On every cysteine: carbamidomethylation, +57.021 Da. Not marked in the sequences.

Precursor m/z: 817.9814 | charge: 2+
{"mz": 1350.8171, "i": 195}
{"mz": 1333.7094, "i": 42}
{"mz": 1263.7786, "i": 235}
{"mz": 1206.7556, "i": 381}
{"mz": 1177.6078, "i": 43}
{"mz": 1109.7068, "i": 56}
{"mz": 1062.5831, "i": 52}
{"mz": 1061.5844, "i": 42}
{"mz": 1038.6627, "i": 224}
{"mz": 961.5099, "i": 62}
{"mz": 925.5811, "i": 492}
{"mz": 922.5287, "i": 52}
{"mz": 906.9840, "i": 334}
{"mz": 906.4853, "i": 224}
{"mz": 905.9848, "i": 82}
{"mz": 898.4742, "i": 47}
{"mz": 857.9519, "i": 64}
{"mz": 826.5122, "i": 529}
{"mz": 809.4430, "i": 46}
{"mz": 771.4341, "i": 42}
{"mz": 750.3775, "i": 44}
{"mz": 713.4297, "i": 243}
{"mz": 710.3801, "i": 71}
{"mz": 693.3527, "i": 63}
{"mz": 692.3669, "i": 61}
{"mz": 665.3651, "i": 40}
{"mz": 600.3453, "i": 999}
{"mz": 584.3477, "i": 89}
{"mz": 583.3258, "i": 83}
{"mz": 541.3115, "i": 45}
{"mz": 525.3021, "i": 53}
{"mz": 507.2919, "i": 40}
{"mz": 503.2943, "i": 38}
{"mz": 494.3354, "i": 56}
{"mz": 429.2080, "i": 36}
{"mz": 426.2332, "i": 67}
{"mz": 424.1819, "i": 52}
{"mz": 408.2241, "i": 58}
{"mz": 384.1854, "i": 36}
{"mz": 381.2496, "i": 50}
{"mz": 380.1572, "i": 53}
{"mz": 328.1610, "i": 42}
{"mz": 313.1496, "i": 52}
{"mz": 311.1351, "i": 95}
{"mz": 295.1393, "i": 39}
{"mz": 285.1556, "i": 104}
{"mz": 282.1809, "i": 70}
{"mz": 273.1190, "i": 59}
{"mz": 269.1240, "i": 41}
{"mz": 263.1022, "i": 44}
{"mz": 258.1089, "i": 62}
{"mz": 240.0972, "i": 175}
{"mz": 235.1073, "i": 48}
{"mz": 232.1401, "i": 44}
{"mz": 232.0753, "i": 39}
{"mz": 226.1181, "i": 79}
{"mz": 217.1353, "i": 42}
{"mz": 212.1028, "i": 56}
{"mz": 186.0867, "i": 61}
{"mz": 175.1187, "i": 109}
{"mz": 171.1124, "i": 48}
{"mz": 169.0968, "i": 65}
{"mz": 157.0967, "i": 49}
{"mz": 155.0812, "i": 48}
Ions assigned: 175.1187 = y1 +R, 232.1401 = y2 +G, 503.2943 = y5 +GTL, 600.3453 = y6 +P, 713.4297 = y7 +I, 826.5122 = y8 +L, 925.5811 = y9 +V, 1038.6627 = y10 +L, 1109.7068 = y11 +A, 1206.7556 = y12 +P, 1263.7786 = y13 +G, 1350.8171 = y14 +S, 157.0967 = b2 +VG, 285.1556 = b3 +Q, 429.2080 = b5 +SG, 710.3801 = b8 +PAL, 809.4430 = b9 +V, 922.5287 = b10 +L, 692.3669 = b8-H2O, 693.3527 = b8-NH3, 155.0812 = internal GP, 169.0968 = internal PA, 171.1124 = internal LG, 186.0867 = internal GQ, 226.1181 = internal GPA, 273.1190 = internal GQS, 282.1809 = internal PAL, 313.1496 = internal SGPA, 381.2496 = internal PALV, 426.2332 = internal PGTLG, 494.3354 = internal PALVL
Peptide call: VGQSGPALVLIPGTLGR
Est. probability: 99%
Other candidates: none
Calculated monoisotopic mass: 1633.9515 Da
Precursor error: -2.0 ppm
From protein: Maspardin (SPO3831, Q5LLU0)
Location: 34-50
Stretches of unproven order: V1-G2, G13-L15

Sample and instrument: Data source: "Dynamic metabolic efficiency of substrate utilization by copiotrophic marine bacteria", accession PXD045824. The study covers Alteromonas macleodii and Ruegeria pomeroyi DSS-3. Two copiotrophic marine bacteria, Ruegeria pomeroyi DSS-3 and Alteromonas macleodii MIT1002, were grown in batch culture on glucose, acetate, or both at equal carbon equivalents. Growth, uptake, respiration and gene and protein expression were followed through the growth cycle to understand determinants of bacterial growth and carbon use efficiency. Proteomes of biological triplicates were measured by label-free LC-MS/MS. The sample: strain: DSS-3; material: cells; medium: acetate. The peptides come from proteins digested with trypsin. Acquisition instrument: Orbitrap Fusion.